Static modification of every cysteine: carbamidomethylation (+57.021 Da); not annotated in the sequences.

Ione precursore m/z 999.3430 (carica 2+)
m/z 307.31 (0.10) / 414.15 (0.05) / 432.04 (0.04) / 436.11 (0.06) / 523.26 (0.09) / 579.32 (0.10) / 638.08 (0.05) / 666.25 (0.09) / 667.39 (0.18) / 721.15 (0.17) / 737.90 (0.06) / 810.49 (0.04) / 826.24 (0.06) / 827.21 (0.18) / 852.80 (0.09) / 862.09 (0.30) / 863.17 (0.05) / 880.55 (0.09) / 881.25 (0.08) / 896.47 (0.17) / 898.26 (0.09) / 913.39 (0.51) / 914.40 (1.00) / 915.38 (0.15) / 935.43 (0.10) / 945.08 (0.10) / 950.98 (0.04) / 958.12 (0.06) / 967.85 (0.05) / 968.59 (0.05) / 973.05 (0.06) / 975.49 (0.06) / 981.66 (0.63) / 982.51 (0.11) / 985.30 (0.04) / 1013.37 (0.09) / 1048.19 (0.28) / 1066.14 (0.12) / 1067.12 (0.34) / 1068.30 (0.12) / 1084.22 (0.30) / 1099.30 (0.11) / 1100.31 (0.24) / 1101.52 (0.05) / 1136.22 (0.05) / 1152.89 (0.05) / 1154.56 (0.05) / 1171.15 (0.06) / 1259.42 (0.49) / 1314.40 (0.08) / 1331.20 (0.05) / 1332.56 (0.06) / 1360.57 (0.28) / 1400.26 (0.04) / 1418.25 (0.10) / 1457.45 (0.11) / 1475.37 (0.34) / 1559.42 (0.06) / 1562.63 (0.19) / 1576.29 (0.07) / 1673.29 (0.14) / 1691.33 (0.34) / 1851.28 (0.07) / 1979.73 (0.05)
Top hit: CDCSNTCSVSCSGTN(deam)CK (98%)
Molecular formula: C70H116N24O34S5; Theoretical neutral mass: 1996.6689 Da; Precursor error: +1.3 ppm; Explained intensity: 57%; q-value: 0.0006; Protein match: Spider silk-constituting element SpiCE-NMa2A1 (SpiCE-NMa2A1, A0A8X6UPN3); Residues: 63-79; Order not shown by the fragments: C1-D2, S4-C7
Annotated peaks:
307.31	y2
436.11	b3
523.26	y4
667.39	y6
721.15	b6-NH3
827.21	y7
852.80	y15-H2O++
862.09	y15++
881.25	b7-NH3
898.26	b7
914.40	y8
915.38	y8 isotope
985.30	b8
1013.37	y9
1066.14	b9-H2O
1067.12	b9-NH3
1068.30	b9-NH3 isotope
1084.22	b9
1100.31	y10
1171.15	b10
1314.40	b11-NH3
1331.20	b11
1400.26	b12-H2O
1418.25	b12
1457.45	b13-H2O or y13-H2O
1475.37	y13 or b13
1559.42	b14-NH3
1562.63	y14
1576.29	b14
1673.29	b15-H2O
1691.33	b15
1851.28	b16

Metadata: Organism: Nephila pilipes. The peptides result from digestion with trypsin. Instrument | LTQ Orbitrap. Expect fragment mass errors of up to 0.5 m/z.